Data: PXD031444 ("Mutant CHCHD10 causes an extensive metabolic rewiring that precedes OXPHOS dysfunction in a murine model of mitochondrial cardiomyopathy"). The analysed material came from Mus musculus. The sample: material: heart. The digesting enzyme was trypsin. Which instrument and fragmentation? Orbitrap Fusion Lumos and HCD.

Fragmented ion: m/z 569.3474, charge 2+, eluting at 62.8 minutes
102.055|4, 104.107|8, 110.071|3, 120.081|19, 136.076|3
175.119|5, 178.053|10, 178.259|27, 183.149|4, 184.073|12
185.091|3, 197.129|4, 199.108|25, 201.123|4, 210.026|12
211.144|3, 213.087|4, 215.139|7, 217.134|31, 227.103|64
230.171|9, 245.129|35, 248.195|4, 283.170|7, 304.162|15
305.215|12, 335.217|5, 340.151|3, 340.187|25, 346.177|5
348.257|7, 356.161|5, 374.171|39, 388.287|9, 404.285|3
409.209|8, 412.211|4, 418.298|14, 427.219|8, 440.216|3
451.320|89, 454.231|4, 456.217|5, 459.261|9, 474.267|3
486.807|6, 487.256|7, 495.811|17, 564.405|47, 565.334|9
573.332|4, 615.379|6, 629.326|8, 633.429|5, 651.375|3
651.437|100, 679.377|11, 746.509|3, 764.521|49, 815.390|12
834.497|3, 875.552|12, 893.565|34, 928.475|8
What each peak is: y(1) +K[TMTpro] at 451.320; y(2) +L at 564.405; y(3) +S at 651.437; y(4) +L at 764.521; y(5) +E at 893.565; y(6)++ +P at 495.811; b(2) +FP at 245.129; b(3) +E at 374.171; b(4) +L at 487.256; y(3)-H2O at 633.429; y(4)-H2O at 746.509; y(5)-H2O at 875.552; y(6)-H2O++ at 486.807; b(3)-H2O at 356.161; a(2) at 217.134; a(3) at 346.177; a(4) at 459.261; int. PE-CO at 199.108; int. LS at 201.123; int. PE at 227.103; int. PEL at 340.187; int. PELS at 427.219; immonium E at 102.055; immonium F at 120.081; intact tag at 305.215
ID: FPELSLK[TMTpro] 99%
Molecular formula: C48[13C]7H89N9[15N]2O14
Calculated mass: 1136.6766 Da
Explained intensity: 71%
Cleavages seen: 6 of 6
Protein match: Deaminated glutathione amidase (Nit1, Q8VDK1)
Protein positions: 204-210
Taxon: Mus musculus
Neutral mass: 1136.680 Da
Stretches of unproven order: none